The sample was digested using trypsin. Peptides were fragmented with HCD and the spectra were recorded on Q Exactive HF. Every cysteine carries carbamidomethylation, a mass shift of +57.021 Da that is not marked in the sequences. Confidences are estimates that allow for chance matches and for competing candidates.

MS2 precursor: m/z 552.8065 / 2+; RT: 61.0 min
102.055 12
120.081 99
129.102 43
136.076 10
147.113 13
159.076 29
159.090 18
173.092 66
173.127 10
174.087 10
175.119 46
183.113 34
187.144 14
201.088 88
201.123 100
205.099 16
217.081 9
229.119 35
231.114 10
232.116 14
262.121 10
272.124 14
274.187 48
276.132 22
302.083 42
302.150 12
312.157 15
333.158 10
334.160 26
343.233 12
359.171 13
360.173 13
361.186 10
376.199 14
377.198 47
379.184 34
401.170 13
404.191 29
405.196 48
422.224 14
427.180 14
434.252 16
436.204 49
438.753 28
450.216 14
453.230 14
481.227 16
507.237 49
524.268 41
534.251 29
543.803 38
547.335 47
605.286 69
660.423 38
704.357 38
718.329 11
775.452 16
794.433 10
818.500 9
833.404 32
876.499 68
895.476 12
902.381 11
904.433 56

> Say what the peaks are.
175.119,y1
434.252,y3
547.335,y4
660.423,y5
775.452,y6
876.499,y7
438.753,y7^2
229.119,b2
312.157,b3-H2O
427.180,b4-H2O
102.055,a1
201.123,a2
543.803,parent-H2O^2

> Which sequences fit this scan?
EVTDILMKR [99%]

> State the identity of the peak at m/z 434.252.
At m/z 434.252: y3, corresponding to the last 3 residues (MKR), charge 1+.

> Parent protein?
Ribosome-binding factor A (rbfA, A0A3S6QW83, Liquorilactobacillus nagelii), residues 17 to 25 (other genes whose proteins hold it: 1).

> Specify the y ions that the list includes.
y1, y3, y4, y5, y6 and y7.

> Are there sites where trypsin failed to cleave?
The number of missed sites is 1: after K8.